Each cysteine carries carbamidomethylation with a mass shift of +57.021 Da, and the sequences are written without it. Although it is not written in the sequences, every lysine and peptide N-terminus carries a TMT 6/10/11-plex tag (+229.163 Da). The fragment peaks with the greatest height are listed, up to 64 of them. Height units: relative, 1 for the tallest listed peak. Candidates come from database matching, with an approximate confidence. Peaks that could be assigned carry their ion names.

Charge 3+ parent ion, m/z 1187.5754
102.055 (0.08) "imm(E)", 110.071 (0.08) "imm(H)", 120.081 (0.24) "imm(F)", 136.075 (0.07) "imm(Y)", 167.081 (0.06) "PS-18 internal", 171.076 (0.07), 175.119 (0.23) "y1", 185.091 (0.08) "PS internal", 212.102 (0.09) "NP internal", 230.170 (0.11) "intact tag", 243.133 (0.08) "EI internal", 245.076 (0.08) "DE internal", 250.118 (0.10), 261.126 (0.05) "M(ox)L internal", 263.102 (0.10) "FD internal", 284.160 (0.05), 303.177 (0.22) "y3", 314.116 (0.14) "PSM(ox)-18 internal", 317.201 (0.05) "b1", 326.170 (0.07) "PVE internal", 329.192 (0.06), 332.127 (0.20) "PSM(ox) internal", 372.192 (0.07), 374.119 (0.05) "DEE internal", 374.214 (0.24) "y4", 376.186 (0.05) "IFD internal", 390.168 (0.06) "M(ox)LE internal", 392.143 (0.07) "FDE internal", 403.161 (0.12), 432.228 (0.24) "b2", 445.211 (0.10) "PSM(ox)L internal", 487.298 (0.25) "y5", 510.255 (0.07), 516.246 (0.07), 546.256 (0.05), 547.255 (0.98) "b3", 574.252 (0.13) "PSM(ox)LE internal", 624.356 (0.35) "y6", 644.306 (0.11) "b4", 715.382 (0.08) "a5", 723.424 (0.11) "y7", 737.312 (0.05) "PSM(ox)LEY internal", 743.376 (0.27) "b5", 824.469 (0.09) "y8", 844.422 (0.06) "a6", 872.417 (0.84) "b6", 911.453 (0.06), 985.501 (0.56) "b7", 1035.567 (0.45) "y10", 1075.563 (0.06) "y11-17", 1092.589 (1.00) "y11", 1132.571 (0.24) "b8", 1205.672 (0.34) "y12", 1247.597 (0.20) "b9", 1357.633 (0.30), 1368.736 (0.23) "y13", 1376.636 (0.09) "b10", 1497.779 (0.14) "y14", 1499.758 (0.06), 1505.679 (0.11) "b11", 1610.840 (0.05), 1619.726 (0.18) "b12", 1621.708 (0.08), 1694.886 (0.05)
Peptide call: SDDPVEIFDEENPSM(ox)LEYLGPNTVHLAGAR
ID confidence: 0.99
PTMs: oxidation on M15 | Monoisotopic mass: 3559.6980 Da | Precursor error: +1.8 ppm | Protein: ELYS beta-propeller domain-containing protein (NEMVEDRAFT_v1g101077, A7S1M4) | Taxon: Nematostella vectensis | Residues the ladder does not order: P13-L16, P21-N22, G28-A29

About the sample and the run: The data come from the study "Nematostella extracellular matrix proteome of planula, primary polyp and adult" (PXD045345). Source species: Nematostella vectensis. Sample details: material: decellularized mesoglea (extracellular matrix). Proteins were digested with trypsin. Spectra from Q Exactive.